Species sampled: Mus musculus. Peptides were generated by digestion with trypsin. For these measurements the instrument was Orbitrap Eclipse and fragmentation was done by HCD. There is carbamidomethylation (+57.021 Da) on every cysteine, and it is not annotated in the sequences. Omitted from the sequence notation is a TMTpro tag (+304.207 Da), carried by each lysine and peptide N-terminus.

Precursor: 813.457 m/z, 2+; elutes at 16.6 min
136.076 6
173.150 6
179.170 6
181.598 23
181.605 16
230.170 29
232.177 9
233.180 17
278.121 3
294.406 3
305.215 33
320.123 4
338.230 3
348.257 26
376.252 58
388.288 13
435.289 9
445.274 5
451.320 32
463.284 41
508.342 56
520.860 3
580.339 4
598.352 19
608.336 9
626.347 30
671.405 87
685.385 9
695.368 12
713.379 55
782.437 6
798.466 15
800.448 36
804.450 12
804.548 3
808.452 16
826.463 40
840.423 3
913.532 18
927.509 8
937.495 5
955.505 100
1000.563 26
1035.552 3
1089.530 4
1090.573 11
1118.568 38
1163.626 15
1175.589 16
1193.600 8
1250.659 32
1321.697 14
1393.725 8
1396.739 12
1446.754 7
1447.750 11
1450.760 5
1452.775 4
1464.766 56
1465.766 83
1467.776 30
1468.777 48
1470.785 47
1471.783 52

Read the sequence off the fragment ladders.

Precursor: m/z 813.457; charge: 2+; neutral mass: 1624.899 Da.

y series, read from the C-terminus, starting from water plus a proton (19.018):
y1 451.320: +432.302 = K(+304.21)
y2 508.342: +57.022 = G
y3 671.405: +163.063 = Y
y4 800.448: +129.043 = E
y5 913.532: +113.084 = L/I
y6 1000.563: +87.031 = S
y7 1163.626: +163.063 = Y
y8 1250.659: +87.033 = S
Spacing between the final y ion and MH+: 375.25 = A with the terminal +304.21

b ladder from the N-terminus, baseline proton = 1.007:
b1 376.252: +375.245 = A with the terminal +304.21
b2 463.284: +87.032 = S
b3 626.347: +163.063 = Y
b4 713.379: +87.032 = S
b5 826.463: +113.084 = L/I
b6 955.505: +129.042 = E
b7 1118.568: +163.063 = Y
b8 1175.589: +57.021 = G
Mass difference, last b ion to MH+ minus H2O: 432.31 = K(+304.21)

This spectrum was matched to ASYSLEYGK, which has a computed mass of 1624.896 Da. Note that the steps do not separate L from I.

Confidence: confident, 99%
Peak identities: {"451.32": "y1 +K", "508.34": "y2 +G", "671.41": "y3 +Y", "800.45": "y4 +E", "913.53": "y5 +L", "1000.56": "y6 +S", "1163.63": "y7 +Y", "1250.66": "y8 +S", "376.25": "b1 +A", "463.28": "b2 +S", "626.35": "b3 +Y", "713.38": "b4 +S", "826.46": "b5 +L", "955.51": "b6 +E", "1118.57": "b7 +Y", "1175.59": "b8 +G", "782.44": "y4-H2O", "445.27": "b2-H2O", "608.34": "b3-H2O", "695.37": "b4-H2O", "808.45": "b5-H2O", "937.50": "b6-H2O", "348.26": "a1", "435.29": "a2", "598.35": "a3", "685.39": "a4", "798.47": "a5", "927.51": "a6", "1090.57": "a7", "804.45": "parent-H2O++", "136.08": "imm Y", "305.22": "tag ion"}